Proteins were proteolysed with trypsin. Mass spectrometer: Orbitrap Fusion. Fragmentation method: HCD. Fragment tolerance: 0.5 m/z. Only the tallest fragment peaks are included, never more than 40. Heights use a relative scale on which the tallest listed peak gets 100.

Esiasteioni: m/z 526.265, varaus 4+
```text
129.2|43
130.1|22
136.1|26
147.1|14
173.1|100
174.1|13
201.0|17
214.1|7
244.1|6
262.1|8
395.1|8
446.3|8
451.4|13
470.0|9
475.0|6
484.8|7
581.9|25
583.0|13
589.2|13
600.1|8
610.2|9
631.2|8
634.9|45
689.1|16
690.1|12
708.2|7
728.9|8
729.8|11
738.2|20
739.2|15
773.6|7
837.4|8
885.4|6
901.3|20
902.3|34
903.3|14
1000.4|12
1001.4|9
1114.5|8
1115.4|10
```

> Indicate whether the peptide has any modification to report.
No.

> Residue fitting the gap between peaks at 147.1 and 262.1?
The gap comes to 115.0. The residue that fits is aspartate (D), residue mass 115.0.

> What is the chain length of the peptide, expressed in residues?
18 amino acid residues.

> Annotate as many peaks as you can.
  129.2 y1-H2O
  136.1 Y immonium
  147.1 y1
  173.1 a2
  201.0 b2
  244.1 y2-H2O
  262.1 y2
  446.3 y4
  634.9 y16³⁺
  689.1 y6
  902.3 y8
  903.3 y8 iso1

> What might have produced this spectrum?
1) TVSSRYDEYVNVKDLADK | 99%

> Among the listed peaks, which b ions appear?
b2.

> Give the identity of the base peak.
The peak at m/z 173.1 comes from a2, that is, the first 2 residues (TV), charge 1+, minus CO.